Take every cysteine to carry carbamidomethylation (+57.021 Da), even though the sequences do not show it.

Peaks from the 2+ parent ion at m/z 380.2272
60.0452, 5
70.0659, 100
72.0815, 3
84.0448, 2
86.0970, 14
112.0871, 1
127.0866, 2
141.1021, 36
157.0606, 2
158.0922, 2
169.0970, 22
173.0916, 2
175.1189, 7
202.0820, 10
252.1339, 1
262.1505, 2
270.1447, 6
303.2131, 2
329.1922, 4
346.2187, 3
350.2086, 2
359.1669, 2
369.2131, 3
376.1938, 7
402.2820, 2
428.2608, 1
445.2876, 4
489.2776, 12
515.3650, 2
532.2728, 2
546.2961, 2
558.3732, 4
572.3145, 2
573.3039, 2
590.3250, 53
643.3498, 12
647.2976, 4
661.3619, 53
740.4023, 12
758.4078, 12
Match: SNLAKAR
Estimated probability: 0.85
Chemical formula: C31H58N12O10 | Mass error: -0.1 ppm | Cleavages seen: 3 of 6 | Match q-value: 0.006 | Protein match: Uncharacterized protein (DY940_03090, A0ABD7KA16) | Position in protein: 85-91 | Protein's organism: Pseudomonas aeruginosa | Neutral mass: 758.440 Da
Peak labels:
60.0452, 5 (a1)
70.0659, 100 (n/a)
72.0815, 3 (n/a)
84.0448, 2 (n/a)
86.0970, 14 (Imm-L/I)
112.0871, 1 (Imm-R-NH3)
127.0866, 2 (n/a)
141.1021, 36 (n/a)
157.0606, 2 (n/a)
158.0922, 2 (y1-NH3)
169.0970, 22 (n/a)
173.0916, 2 (n/a)
175.1189, 7 (y1)
202.0820, 10 (b2)
252.1339, 1 (n/a)
262.1505, 2 (n/a)
270.1447, 6 (n/a)
303.2131, 2 (n/a)
329.1922, 4 (n/a)
346.2187, 3 (n/a)
350.2086, 2 (n/a)
359.1669, 2 (n/a)
369.2131, 3 (n/a)
376.1938, 7 (n/a)
402.2820, 2 (n/a)
428.2608, 1 (y4-NH3)
445.2876, 4 (y4)
489.2776, 12 (n/a)
515.3650, 2 (n/a)
532.2728, 2 (n/a)
546.2961, 2 (n/a)
558.3732, 4 (y5)
572.3145, 2 (n/a)
573.3039, 2 (n/a)
590.3250, 53 (n/a)
643.3498, 12 (n/a)
647.2976, 4 (n/a)
661.3619, 53 (n/a)
740.4023, 12 (n/a)
758.4078, 12 (n/a)

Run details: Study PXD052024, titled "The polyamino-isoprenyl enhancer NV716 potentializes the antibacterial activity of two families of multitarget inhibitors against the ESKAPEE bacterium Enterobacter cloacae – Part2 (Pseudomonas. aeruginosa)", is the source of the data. The sample is from Pseudomonas aeruginosa BWHPSA046. Digestion of the proteins employed trypsin. Mass spectrometer: Q Exactive Plus. The peak lists were processed by MaxQuant, which moves fragments of known charge to their 1+ m/z.